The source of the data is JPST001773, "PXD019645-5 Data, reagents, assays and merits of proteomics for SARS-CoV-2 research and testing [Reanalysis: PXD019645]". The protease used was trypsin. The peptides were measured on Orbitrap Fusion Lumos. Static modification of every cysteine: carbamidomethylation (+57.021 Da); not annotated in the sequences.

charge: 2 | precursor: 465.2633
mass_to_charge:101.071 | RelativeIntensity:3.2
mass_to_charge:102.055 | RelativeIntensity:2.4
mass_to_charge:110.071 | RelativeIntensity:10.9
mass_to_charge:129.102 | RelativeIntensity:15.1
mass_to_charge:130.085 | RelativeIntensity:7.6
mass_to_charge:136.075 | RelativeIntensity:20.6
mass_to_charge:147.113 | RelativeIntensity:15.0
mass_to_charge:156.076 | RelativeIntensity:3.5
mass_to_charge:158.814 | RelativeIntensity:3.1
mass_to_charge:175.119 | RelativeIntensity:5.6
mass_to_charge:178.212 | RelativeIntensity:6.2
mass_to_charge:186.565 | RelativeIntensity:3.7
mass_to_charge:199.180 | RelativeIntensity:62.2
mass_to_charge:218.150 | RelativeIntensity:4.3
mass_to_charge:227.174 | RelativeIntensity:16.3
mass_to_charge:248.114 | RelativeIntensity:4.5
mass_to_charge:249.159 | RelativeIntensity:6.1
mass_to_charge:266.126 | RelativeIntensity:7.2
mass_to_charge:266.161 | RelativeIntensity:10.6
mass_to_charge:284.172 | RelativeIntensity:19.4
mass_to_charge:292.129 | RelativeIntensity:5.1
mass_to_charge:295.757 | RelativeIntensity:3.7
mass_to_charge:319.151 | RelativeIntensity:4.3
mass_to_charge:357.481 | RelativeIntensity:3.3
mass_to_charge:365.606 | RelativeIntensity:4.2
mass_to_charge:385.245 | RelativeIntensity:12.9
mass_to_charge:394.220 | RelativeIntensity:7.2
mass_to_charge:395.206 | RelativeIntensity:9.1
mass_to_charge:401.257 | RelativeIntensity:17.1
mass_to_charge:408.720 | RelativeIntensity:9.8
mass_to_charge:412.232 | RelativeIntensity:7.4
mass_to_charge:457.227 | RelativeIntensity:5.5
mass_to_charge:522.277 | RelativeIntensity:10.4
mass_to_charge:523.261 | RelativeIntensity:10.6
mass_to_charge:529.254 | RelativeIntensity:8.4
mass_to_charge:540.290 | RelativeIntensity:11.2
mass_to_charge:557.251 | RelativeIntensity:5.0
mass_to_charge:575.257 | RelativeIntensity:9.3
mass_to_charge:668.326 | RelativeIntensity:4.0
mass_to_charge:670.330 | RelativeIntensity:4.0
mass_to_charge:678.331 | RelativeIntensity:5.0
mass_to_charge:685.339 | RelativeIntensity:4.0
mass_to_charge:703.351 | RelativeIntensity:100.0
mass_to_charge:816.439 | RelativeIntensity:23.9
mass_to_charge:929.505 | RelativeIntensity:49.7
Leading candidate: LLYQQHK
Confidence: 0.99
Mods: none | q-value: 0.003 | Measured neutral mass: 928.512 Da | Residues the ladder does not order: none
Annotated peaks: y1 147.11 | y2 284.17 | y3 412.23 | y4 540.29 | y5 703.35 | y6 816.44 | y6++ 408.72 | b2 227.17 | y1-H2O 129.10 | y1-NH3 130.09 | y2-H2O 266.16 | y3-H2O 394.22 | y3-NH3 395.21 | y4-H2O 522.28 | y4-NH3 523.26 | a2 199.18 | int(QH) 266.13 | int(YQ) 292.13 | Imm-Q 101.07 | Imm-H 110.07 | Imm-Y 136.08